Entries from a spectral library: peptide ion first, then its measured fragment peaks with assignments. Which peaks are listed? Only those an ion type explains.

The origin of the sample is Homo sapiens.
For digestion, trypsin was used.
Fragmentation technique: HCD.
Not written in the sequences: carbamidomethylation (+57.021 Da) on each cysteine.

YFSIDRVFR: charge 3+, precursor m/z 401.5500
```text
112.087=4 <Imm-R-NH3>
120.081=65 <Imm-F>
136.076=100 <Imm-Y>
158.092=4 <y(1)-NH3>
173.128=27 <int(SI-CO)>
175.119=22 <y(1)>
201.123=3 <int(SI)>
207.112=5 <int(FS-CO)>
235.108=2 <int(FS)>
280.666=3 <y(4)-NH3++>
283.144=14 <a(2)>
289.181=20 <y(4)++>
305.159=3 <y(2)-NH3>
322.186=3 <y(2)>
346.695=3 <y(5)++>
403.240=4 <y(6)++>
404.232=2 <y(3)-NH3>
421.255=7 <y(3)>
438.243=2 <y(7)-NH3++>
446.753=33 <y(7)++>
472.252=3 <int(SIDR)>
511.282=4 <y(8)-H2O++>
520.286=21 <y(8)++>
560.331=4 <y(4)-NH3>
675.355=21 <y(5)-NH3>
788.441=4 <y(6)-NH3>
875.474=7 <y(7)-NH3>
```
Confidence: 99%